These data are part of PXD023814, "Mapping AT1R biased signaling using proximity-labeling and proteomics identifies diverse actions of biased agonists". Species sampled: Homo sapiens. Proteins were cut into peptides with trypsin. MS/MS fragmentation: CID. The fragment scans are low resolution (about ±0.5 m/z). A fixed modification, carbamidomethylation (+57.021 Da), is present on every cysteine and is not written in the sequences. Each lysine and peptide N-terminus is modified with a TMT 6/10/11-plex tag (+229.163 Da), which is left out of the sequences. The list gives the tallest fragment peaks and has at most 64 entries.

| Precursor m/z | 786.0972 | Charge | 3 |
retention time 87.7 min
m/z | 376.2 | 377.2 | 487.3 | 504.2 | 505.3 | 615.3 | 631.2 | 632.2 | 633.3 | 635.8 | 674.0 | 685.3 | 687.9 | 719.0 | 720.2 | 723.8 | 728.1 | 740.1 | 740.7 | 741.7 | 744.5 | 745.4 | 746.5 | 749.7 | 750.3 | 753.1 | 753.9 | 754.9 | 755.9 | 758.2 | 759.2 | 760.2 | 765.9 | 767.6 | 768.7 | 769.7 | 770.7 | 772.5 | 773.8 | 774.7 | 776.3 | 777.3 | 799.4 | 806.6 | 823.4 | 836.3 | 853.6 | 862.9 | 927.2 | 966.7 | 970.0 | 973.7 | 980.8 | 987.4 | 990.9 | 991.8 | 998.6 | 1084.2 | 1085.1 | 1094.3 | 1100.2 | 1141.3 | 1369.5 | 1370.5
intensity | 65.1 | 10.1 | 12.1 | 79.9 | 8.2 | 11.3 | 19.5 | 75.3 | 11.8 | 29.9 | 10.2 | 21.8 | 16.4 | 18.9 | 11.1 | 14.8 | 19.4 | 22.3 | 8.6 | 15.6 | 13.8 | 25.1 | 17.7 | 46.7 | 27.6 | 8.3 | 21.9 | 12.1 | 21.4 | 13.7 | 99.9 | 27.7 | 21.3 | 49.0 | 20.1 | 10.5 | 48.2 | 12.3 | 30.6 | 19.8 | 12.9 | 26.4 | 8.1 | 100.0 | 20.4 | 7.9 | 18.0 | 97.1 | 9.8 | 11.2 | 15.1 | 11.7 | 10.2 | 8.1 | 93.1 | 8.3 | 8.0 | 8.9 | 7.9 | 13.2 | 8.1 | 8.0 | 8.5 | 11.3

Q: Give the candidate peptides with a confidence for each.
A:
1. DSQQAPLDGEVELLQQK | 99%

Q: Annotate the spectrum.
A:
y1	376.2
y1 M+1	377.2
y2	504.2
y2 M+1	505.3
y3	632.2
y3 M+1	633.3
b10^2	635.8
b11^2 or y10-H2O^2	685.3
b12-H2O^2	740.7
y4	745.4
b12^2	749.7
b5	759.2
b5 M+1	760.2
y12^2	799.4
b13^2	806.6
b14^2	862.9
b15^2	927.2
y6	987.4
b16^2	990.9
b9	1141.3
b11	1369.5